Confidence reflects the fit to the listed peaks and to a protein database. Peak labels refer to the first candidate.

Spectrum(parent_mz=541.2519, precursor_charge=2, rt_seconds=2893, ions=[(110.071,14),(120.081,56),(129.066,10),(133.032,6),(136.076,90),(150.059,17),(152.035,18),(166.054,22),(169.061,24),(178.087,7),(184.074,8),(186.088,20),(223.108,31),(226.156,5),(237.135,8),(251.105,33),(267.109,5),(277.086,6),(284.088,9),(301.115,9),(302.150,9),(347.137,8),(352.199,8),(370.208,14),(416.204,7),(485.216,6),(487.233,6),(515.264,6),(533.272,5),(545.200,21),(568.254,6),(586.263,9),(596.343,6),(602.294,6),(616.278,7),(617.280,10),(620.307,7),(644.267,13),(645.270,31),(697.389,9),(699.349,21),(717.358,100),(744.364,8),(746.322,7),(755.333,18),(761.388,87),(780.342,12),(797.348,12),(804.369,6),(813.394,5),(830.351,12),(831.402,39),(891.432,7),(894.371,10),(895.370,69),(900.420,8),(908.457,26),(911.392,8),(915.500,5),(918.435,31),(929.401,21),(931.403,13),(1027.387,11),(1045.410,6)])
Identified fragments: 370.208 -> y3+ +HTL | 533.272 -> y4+ +Y | 620.307 -> y5+ +S | 717.358 -> y6+ +P | 831.402 -> y7+ +N | 416.204 -> y7++ | 918.435 -> y8+ +S | 251.105 -> b2+ +YS | 352.199 -> y3-H2O+ | 515.264 -> y4-H2O+ | 602.294 -> y5-H2O+ | 699.349 -> y6-H2O+ | 813.394 -> y7-H2O+ | 900.420 -> y8-H2O+ | 347.137 -> b3-H2O+ | 223.108 -> a2+ | 485.216 -> int(PSYH) | 586.263 -> int(PSYHT) | 110.071 -> immonium H | 136.076 -> immonium Y
Candidates: {"YSNPSYHTL": 0.99}
Formula: C49H68N12O16; Bond coverage: 6 of 8; Protein: Platelet endothelial aggregation receptor 1 (PEAR1, Q5VY43); Species: Homo sapiens; Residues whose order the peaks leave open: H7-L9
Probable second peptide in the scan: GQDYEHVTM (2+, m/z 540.23): 150.059 -> y1+ | 186.088 -> b2+ | 301.115 -> b3+ | 487.233 -> y4+ | 616.278 -> y5+ | 894.371 -> y7+

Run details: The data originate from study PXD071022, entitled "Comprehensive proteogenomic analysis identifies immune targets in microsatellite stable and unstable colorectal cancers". organism=Homo sapiens. The sample: material: primary tumor tissue (colon); clinical group: gastrointestinal stromal tumor; extract: HLA class I peptides (W6/32 immunoprecipitation). No protease digestion was performed before the peptides were measured. The instrument in this experiment was Orbitrap Ascend.